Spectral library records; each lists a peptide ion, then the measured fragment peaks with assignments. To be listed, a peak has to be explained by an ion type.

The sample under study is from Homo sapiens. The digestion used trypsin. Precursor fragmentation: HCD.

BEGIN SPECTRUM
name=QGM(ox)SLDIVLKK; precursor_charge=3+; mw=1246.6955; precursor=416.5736
m/z 129.1027 I 0.84 "y1-H2O"
m/z 130.0868 I 0.12 "y1-NH3"
m/z 147.1131 I 0.21 "y1"
m/z 169.0612 I 0.15 "b2-NH3"
m/z 173.1290 I 0.24 "internal-SL-CO"
m/z 185.1651 I 0.21 "internal-IV-CO"
m/z 201.1238 I 0.25 "internal-SL"
m/z 213.1599 I 0.13 "internal-IV"
m/z 229.1187 I 0.17 "internal-LD"
m/z 242.1867 I 0.32 "internal-LK"
m/z 244.1846 I 0.18 "y4^2+"
m/z 275.2083 I 0.42 "y2"
m/z 300.7264 I 0.21 "y5^2+"
m/z 316.0964 I 0.36 "b3-NH3"
m/z 328.1873 I 0.17 "internal-DIV"
m/z 358.2404 I 0.16 "y6^2+"
m/z 388.2928 I 0.82 "y3"
m/z 402.1455 I 0.25 "b4-H2O"
m/z 403.1278 I 0.15 "b4-NH3"
m/z 410.5705 I 0.16 "p-H2O^3+"
m/z 420.1542 I 0.16 "b4"
m/z 449.2927 I 0.19 "y8-H2O^2+"
m/z 458.2979 I 0.23 "y8^2+"
m/z 487.3616 I 1.00 "y4"
m/z 600.4460 I 0.30 "y5"
m/z 630.2560 I 0.53 "b6-H2O"
m/z 648.2667 I 0.16 "b6"
m/z 715.4723 I 0.53 "y6"
m/z 743.3374 I 0.12 "b7-H2O"
END SPECTRUM
How sure: 0.99